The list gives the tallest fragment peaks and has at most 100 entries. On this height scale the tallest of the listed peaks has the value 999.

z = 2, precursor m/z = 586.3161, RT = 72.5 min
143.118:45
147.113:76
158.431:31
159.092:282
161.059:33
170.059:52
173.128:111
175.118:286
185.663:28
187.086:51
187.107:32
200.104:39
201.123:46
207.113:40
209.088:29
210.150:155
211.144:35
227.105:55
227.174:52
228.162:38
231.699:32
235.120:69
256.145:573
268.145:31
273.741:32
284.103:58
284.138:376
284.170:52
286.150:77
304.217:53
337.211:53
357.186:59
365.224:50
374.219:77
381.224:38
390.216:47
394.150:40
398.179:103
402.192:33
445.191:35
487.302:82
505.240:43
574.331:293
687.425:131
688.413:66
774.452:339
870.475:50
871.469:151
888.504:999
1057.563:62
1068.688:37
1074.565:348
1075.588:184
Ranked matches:
- PWNSLSLAQR	99%
Formula: C52H82N16O15
Matched intensity: 72%
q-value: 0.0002
Protein match: Metalloproteinase inhibitor 1 (TIMP1, P01033)
Protein positions: 127-136
Protein's organism: Homo sapiens
Precursor neutral mass: 1170.618 Da
Residues the ladder does not order: A8-Q9
Interpreted peaks: imm W (159.09), int(SL-CO) (173.13), y1 (175.12), int(AQ) (200.10), int(SL) (201.12), a2 (256.15), b2 (284.14), y2-NH3 (286.15), y3-NH3 (357.19), y3 (374.22), b3 (398.18), y4 (487.30), y5 (574.33), y6 (687.43), y7 (774.45), y8-H2O (870.48), y8-NH3 (871.47), y8 (888.50), y9-NH3 (1057.56), y9 (1074.57)

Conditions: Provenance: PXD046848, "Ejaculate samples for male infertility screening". The sample derives from Homo sapiens. Ejaculate split; centrifugation separated seminal plasma and PBS-washed spermatozoa. SDS lysis, 1D-gel concentration, in-gel trypsin digestion. Nano-LC (Ultimate 3000) on a Q Exactive HF Orbitrap, label-free shotgun. Conditions of this sample: material: seminal plasma; clinical group: healthy normozoospermic fertile. Digestion: trypsin. The experiment used Q Exactive HF as its mass spectrometer.